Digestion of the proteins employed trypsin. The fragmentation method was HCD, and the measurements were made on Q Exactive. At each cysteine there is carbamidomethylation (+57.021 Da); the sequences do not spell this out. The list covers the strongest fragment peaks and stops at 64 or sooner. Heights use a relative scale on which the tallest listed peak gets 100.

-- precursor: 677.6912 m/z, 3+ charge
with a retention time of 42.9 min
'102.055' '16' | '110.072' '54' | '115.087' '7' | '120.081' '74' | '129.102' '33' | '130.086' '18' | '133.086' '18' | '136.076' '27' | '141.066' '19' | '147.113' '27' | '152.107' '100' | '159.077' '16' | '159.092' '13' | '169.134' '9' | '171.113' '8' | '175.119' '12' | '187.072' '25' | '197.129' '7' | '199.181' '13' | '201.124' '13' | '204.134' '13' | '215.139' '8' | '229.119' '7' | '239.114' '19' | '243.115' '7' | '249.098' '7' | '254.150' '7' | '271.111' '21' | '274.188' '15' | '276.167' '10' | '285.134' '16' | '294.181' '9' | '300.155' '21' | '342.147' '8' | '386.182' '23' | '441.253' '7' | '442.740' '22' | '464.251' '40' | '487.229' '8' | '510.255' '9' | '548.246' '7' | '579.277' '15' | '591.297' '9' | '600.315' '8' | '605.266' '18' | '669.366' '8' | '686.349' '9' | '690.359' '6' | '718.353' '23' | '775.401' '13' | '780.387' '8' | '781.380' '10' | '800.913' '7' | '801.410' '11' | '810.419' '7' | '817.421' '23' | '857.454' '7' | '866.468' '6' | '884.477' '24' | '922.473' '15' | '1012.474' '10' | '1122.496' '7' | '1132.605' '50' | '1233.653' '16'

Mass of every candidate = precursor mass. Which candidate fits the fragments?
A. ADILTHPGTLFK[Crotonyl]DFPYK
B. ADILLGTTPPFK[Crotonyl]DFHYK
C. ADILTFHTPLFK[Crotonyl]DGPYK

Candidate C: ADILTFHTPLFK[Crotonyl]DGPYK. b and y ions with a match: 4 for A, 4 for B and 10 for C.

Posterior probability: 0.99
Peak labels:
120.08: immonium F
110.07: immonium H
1132.61: y9
464.25: y4
129.10: y1-H2O
147.11: y1
136.08: immonium Y
187.07: b2
386.18: internal TFH
300.16: b3
239.11: internal HT
130.09: y1-NH3
159.08: a2
1233.65: y10
285.13: internal FH
579.28: y5
922.47: y7
201.12: internal DI-CO
775.40: y6
801.41: y13-NH3²⁺
669.37: internal PLFK[Crotonyl]D
487.23: internal TFHT
215.14: internal LT
857.45: y14-H2O²⁺
800.91: y13-H2O²⁺
197.13: internal LT-H2O
229.12: internal DI
866.47: y14²⁺